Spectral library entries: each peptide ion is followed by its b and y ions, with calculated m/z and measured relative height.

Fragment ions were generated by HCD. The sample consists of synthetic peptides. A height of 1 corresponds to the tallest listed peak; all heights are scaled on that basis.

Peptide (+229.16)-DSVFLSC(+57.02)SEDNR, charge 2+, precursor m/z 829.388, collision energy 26
- 175.12, 0.10 y1+
- 289.16, 1.00 y2+
- 345.20, 0.24 b1+
- 404.19, 0.08 y3+
- 432.23, 0.11 b2+
- 531.30, 0.22 b3+
- 533.23, 0.01 y4+
- 620.26, 0.03 y5+
- 678.37, 0.20 b4+
- 780.29, 0.05 y6+
- 791.45, 0.22 b5+
- 867.33, 0.15 y7+
- 878.48, 0.10 b6+
- 980.41, 0.11 y8+
- 1038.51, 0.05 b7+
- 1125.54, 0.03 b8+
- 1127.48, 0.19 y9+
- 1226.55, 0.06 y10+
- 1254.59, 0.07 b9+
- 1313.58, 0.19 y11+
- 1369.61, 0.57 b10+
- 1483.66, 0.05 b11+

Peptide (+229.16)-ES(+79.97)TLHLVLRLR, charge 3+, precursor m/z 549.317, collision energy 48
- 175.12, 1.00 y1+
- 279.20, 0.02 y4++
- 288.20, 0.26 y2+
- 328.73, 0.08 y5++
- 359.21, 0.43 b1+
- 385.27, 0.10 y6++
- 439.20, 0.04 b5++
- 444.30, 0.05 y3+
- 453.80, 0.22 y7++
- 510.35, 0.08 y8++
- 526.21, 0.06 b2+
- 557.39, 0.14 y4+
- 560.87, 0.05 y9++
- 627.26, 0.03 b3+
- 644.37, 0.02 y10++
- 656.46, 0.27 y5+
- 740.34, 0.06 b4+
- 769.54, 0.19 y6+
- 906.60, 0.05 y7+

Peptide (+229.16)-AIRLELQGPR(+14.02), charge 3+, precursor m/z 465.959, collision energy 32
- 143.60, 0.02 y2++
- 172.11, 0.14 y3++
- 189.13, 0.37 y1+
- 236.14, 0.04 y4++
- 285.70, 0.47 b3++
- 286.19, 0.16 y2+
- 292.68, 0.05 y5++
- 301.21, 0.20 b1+
- 342.24, 0.05 b4++
- 343.21, 0.75 y3+
- 406.76, 0.77 b5++
- 414.29, 0.27 b2+
- 463.31, 0.24 b6++
- 471.27, 0.90 y4+
- 491.79, 0.04 y8++
- 527.33, 0.50 b7++
- 548.34, 0.21 y9++
- 555.85, 1.00 b8++
- 584.35, 0.95 y5+
- 604.37, 0.30 b9++
- 713.39, 0.29 y6+
- 826.48, 0.23 y7+
- 925.60, 0.03 b6+
- 1110.68, 0.03 b8+

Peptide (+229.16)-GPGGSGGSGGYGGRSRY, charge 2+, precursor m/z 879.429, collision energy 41
- 287.19, 1.00 b1+
- 338.18, 0.14 y2+
- 384.24, 0.04 b2+
- 425.21, 0.18 y3+
- 441.27, 0.24 b3+
- 498.29, 0.18 b4+
- 581.32, 0.08 y4+
- 585.32, 0.18 b5+
- 638.34, 0.04 y5+
- 642.34, 0.10 b6+
- 667.33, 0.22 b14++
- 699.36, 0.16 b7+
- 710.84, 0.12 b15++
- 736.34, 0.24 y16++
- 786.39, 0.14 b8+
- 788.89, 0.58 b16++
- 843.42, 0.18 b9+
- 858.42, 0.60 y7+
- 900.44, 0.28 b10+
- 972.46, 0.06 y9+
- 1063.50, 0.16 b11+
- 1120.52, 0.10 b12+
- 1177.54, 0.10 b13+
- 1420.68, 0.08 b15+

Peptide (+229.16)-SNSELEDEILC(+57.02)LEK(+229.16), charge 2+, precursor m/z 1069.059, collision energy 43
- 317.20, 0.40 b1+
- 376.28, 0.76 y1+
- 431.25, 0.41 b2+
- 505.32, 0.38 y2+
- 518.28, 0.39 b3+
- 618.40, 0.24 y3+
- 647.32, 1.00 b4+
- 760.40, 0.41 b5+
- 778.43, 0.32 y4+
- 889.45, 0.24 b6+
- 891.52, 0.24 y5+
- 1004.47, 0.86 b7+
- 1133.52, 0.63 b8+
- 1246.60, 0.14 b9+
- 1248.67, 0.03 y8+
- 1359.68, 0.07 b10+

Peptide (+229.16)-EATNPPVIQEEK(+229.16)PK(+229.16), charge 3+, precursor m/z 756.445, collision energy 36
- 359.21, 0.19 b1+
- 376.28, 0.11 y1+
- 415.80, 0.13 y3++
- 430.25, 0.21 b2+
- 473.33, 0.64 y2+
- 480.32, 0.14 y4++
- 531.30, 0.22 b3+
- 544.84, 0.08 y5++
- 608.87, 0.15 y6++
- 645.34, 1.00 b4+
- 665.41, 0.14 y7++
- 742.39, 0.10 b5+
- 763.47, 0.16 y9++
- 812.00, 0.94 y10++
- 830.59, 0.09 y3+
- 869.02, 0.09 y11++
- 898.00, 0.23 b12++
- 919.54, 0.02 y12++
- 938.51, 0.17 b7+
- 955.06, 0.09 y13++
- 959.63, 0.09 y4+
- 1051.60, 0.08 b8+
- 1088.67, 0.12 y5+
- 1216.73, 0.16 y6+
- 1329.81, 0.09 y7+
- 1437.74, 0.02 b11+
- 1525.94, 0.07 y9+
- 1622.99, 0.02 y10+

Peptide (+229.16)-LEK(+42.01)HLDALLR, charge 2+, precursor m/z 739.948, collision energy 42
- 175.12, 0.73 y1+
- 288.20, 0.20 y2+
- 343.25, 0.47 b1+
- 401.29, 0.07 y3+
- 446.78, 0.08 b5++
- 472.32, 1.00 y4+
- 504.29, 0.83 b6++
- 539.81, 0.21 b7++
- 587.35, 0.10 y5+
- 596.35, 0.04 b8++
- 642.40, 0.42 b3+
- 700.44, 0.13 y6+
- 779.46, 0.21 b4+
- 837.49, 0.11 y7+
- 1007.57, 0.26 b6+
- 1078.61, 0.08 b7+
- 1136.64, 0.09 y9+

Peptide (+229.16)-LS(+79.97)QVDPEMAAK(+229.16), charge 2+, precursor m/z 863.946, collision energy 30
- 343.25, 0.21 b1+
- 376.28, 0.19 y1+
- 447.31, 0.12 y2+
- 510.25, 0.05 b2+
- 518.35, 0.09 y3+
- 638.31, 0.02 b3+
- 649.39, 0.10 y4+
- 737.38, 0.09 b4+
- 778.43, 0.02 y5+
- 852.41, 0.32 b5+
- 875.49, 1.00 y6+
- 990.51, 0.13 y7+
- 1078.50, 0.02 b7+
- 1089.58, 0.05 y8+
- 1217.64, 0.06 y9+
- 1384.64, 0.01 y10+

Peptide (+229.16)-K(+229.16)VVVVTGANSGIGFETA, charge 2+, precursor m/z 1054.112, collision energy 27
- 191.10, 0.04 y2+
- 320.15, 0.04 y3+
- 524.24, 0.04 y5+
- 587.43, 0.03 b1+
- 606.91, 0.05 b8++
- 637.32, 0.05 y6+
- 663.93, 0.14 b9++
- 686.50, 0.06 b2+
- 694.34, 0.08 y7+
- 707.45, 0.18 b10++
- 735.96, 0.63 b11++
- 781.37, 0.06 y8+
- 785.56, 0.13 b3+
- 792.50, 0.96 b12++
- 821.01, 0.84 b13++
- 884.63, 0.18 b4+
- 894.54, 0.46 b14++
- 895.42, 0.04 y9+
- 959.06, 1.00 b15++
- 983.70, 0.26 b5+
- 1009.59, 0.46 b16++
- 1084.75, 0.15 b6+
- 1124.52, 0.04 y12+
- 1141.77, 0.05 b7+
- 1212.81, 0.11 b8+
- 1223.59, 0.02 y13+
- 1326.85, 0.13 b9+
- 1413.88, 0.09 b10+
- 1470.90, 0.09 b11+
- 1583.99, 0.11 b12+
- 1641.01, 0.04 b13+